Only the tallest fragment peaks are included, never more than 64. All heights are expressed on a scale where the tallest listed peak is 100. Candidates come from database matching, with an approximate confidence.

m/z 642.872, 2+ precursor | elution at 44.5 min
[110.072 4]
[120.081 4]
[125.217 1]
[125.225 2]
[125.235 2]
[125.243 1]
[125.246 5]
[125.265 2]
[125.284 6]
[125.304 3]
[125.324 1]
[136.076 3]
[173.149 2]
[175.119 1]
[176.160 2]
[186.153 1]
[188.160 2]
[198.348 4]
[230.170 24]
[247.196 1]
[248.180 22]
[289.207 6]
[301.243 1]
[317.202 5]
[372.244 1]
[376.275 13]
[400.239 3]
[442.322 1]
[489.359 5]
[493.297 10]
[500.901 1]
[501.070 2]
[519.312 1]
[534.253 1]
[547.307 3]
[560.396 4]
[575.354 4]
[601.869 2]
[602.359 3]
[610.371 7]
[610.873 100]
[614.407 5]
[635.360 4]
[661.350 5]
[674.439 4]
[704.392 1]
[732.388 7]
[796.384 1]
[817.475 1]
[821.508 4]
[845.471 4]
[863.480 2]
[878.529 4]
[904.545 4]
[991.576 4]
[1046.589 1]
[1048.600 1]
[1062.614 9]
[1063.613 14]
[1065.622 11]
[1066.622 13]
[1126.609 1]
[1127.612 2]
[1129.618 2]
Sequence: (+229.16)-SM(+15.99)FNALK(+229.16) [fairly high, 90%]
Modified residues: a TMT 6/10/11-plex tag on the N-terminus, oxidation on M2 and a TMT 6/10/11-plex tag on K7; Calculated monoisotopic mass: 1283.7313 Da; Share of listed intensity explained: 53%; Bonds covered: 6 of 6; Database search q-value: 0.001; Source protein: ATP synthase subunit d, mitochondrial (atp5pd, A0A8C4ZKE9); Position in protein: 26-32; Protein's organism: Gadus morhua; Observed mass: 1283.729 Da
Matched peaks:
376.275	y1
489.359	y2
560.396	y3
674.439	y4
821.508	y5
317.202	b1
796.384	b5
904.545	y6-CH4SO
400.239	b2-CH4SO
547.307	b3-CH4SO
661.350	b4-CH4SO
732.388	b5-CH4SO
845.471	b6-CH4SO
289.207	a1
610.873	precursor-CH4SO++
120.081	imm F
230.170	whole tag

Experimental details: Species: Gadus morhua. Experimental condition: material: liver. The digesting enzyme was trypsin. Instrument: Q Exactive (fragmentation by HCD).